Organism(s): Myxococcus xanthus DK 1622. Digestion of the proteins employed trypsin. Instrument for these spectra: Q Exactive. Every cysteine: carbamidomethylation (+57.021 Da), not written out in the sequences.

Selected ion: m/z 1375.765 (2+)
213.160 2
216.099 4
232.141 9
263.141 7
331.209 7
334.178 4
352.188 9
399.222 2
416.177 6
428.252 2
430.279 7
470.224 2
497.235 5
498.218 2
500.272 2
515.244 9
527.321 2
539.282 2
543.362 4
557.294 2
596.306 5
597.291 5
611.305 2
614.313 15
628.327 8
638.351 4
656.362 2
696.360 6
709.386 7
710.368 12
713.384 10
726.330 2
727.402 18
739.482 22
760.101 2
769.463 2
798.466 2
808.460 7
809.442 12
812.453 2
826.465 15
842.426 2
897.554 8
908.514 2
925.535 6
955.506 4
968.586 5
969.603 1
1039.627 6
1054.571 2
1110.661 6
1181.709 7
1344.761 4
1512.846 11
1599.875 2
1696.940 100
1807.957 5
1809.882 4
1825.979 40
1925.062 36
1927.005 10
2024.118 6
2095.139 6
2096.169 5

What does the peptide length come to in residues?
Number of residues: 28.

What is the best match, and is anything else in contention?
* VIVNTEAVVEPSPAYAAAASAPVIVVGR [firm, 99%]

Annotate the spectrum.
m/z 213.160: b2
m/z 216.099: internal-NT
m/z 232.141: y2
m/z 331.209: y3
m/z 399.222: internal-EAVV
m/z 416.177: internal-NTEA
m/z 428.252: internal-IVNT
m/z 430.279: y4
m/z 527.321: b5
m/z 543.362: y5
m/z 638.351: b6-H2O
m/z 656.362: b6
m/z 709.386: b7-H2O
m/z 710.368: b7-NH3
m/z 727.402: b7
m/z 739.482: y7
m/z 808.460: b8-H2O
m/z 809.442: b8-NH3
m/z 826.465: b8
m/z 897.554: y9
m/z 908.514: b9-NH3
m/z 925.535: b9
m/z 968.586: y10
m/z 1039.627: y11
m/z 1054.571: b10
m/z 1110.661: y12
m/z 1181.709: y13
m/z 1344.761: y14
m/z 1512.846: y16
m/z 1599.875: y17
m/z 1696.940: y18
m/z 1807.957: y19-H2O
m/z 1825.979: y19
m/z 1925.062: y20
m/z 2024.118: y21
m/z 2095.139: y22

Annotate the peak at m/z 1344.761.
The signal at m/z 1344.761 corresponds to y14, namely the last 14 residues (YAAAASAPVIVVGR), charge 1+.

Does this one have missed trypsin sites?
Missed cleavages: none.

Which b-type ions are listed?
b2, b5, b6, b7, b8, b9 and b10.